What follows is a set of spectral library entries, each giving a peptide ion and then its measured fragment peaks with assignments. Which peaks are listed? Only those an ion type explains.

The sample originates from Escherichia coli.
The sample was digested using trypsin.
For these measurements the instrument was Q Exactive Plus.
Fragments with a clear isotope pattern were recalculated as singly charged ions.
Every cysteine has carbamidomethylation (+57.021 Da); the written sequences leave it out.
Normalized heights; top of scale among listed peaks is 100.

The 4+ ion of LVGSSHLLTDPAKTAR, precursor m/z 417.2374
(1552.8447 16) y15
(1453.7769 51) y14
(1435.7660 7) y14-H2O
(1396.7540 3) y13
(1309.7174 4) y12
(1222.6859 15) y11
(1085.6342 10) y10
(972.5457 10) y9
(859.4641 6) y8
(758.4141 2) y7
(643.3887 100) y6
(475.2995 16) y4
(369.1521 3) internal-GSSH
(347.2030 12) y3
(246.1559 6) y2
(213.1599 6) b2
(185.1649 30) a2
(175.1193 5) y1
(169.0971 3) internal-PA
(157.0972 5) internal-VG
(141.1026 4) internal-PA-CO
(129.1024 21) internal-VG-CO
(110.0715 4) immonium H
Certainty: 99%

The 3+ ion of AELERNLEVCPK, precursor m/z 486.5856
(1386.7045 22) y11
(1368.6871 9) y11-H2O
(1257.6620 100) y10
(1144.5779 19) y9
(1015.5364 6) y8
(713.3613 3) b6
(632.3104 7) y5
(620.8240 4) y10-NH3++
(564.2811 2) y9-NH3++
(503.2638 8) y4
(404.1969 5) y3
(244.1654 17) y2
(226.1553 3) y2-H2O
(201.0869 15) b2
(173.0921 27) a2
(147.1128 2) y1
(133.0430 2) immonium C(cam)
(129.1024 6) y1-H2O
(102.0553 9) immonium E
Certainty: 99%